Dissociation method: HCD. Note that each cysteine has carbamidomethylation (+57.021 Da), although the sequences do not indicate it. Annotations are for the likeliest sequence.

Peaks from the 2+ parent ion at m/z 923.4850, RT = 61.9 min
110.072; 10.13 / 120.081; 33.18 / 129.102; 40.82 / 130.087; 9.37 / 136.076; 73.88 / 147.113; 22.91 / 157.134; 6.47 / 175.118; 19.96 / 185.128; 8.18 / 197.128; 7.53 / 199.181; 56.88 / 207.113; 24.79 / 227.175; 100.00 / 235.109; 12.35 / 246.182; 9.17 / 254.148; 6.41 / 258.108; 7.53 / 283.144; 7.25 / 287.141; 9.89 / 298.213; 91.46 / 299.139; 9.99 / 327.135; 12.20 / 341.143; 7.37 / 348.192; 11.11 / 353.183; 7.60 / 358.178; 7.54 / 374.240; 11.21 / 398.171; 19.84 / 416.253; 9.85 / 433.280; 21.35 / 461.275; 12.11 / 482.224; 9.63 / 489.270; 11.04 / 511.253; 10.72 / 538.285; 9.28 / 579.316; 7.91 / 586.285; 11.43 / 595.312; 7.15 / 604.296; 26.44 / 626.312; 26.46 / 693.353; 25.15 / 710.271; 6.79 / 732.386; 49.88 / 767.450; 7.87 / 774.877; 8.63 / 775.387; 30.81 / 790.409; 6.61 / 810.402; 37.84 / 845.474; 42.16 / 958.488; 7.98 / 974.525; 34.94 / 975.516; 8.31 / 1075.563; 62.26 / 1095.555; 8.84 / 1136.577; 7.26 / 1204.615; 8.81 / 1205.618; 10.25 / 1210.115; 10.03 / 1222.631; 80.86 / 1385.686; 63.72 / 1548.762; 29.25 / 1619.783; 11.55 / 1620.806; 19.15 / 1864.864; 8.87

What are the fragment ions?
147.113 -> y1 +K, 246.182 -> y2 +V, 374.240 -> y3 +Q, 489.270 -> y4 +D, 604.296 -> y5 +D, 732.386 -> y6 +K, 845.474 -> y7 +L, 974.525 -> y8 +E, 1075.563 -> y9 +T, 538.285 -> y9^2, 1222.631 -> y10 +F, 1385.686 -> y11 +Y, 693.353 -> y11^2, 1548.762 -> y12 +Y, 774.877 -> y12^2, 1619.783 -> y13 +A, 810.402 -> y13^2, 227.175 -> b2 +LL, 298.213 -> b3 +A, 461.275 -> b4 +Y, 129.102 -> y1-H2O, 130.087 -> y1-NH3, 586.285 -> y5-H2O, 1204.615 -> y10-H2O, 199.181 -> a2, 433.280 -> a4, 157.134 -> internal LA-CO, 185.128 -> internal LA, 207.113 -> internal AY-CO, 235.109 -> internal AY, 299.139 -> internal YY-CO, 327.135 -> internal YY, 348.192 -> internal LAY, 398.171 -> internal AYY, 511.253 -> internal LAYY, 120.081 -> immonium F, 136.076 -> immonium Y, 1205.618 -> y10-H2O iso1

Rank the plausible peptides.
LLAYYFTELKDDQVK, probability 99%

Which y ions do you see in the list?
y1, y2, y3, y4, y5, y6, y7, y8, y9, y10, y11, y12 and y13.

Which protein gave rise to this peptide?
Hexokinase-1 (HK1, P19367), residues 6 to 20.

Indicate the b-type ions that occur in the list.
b2, b3 and b4.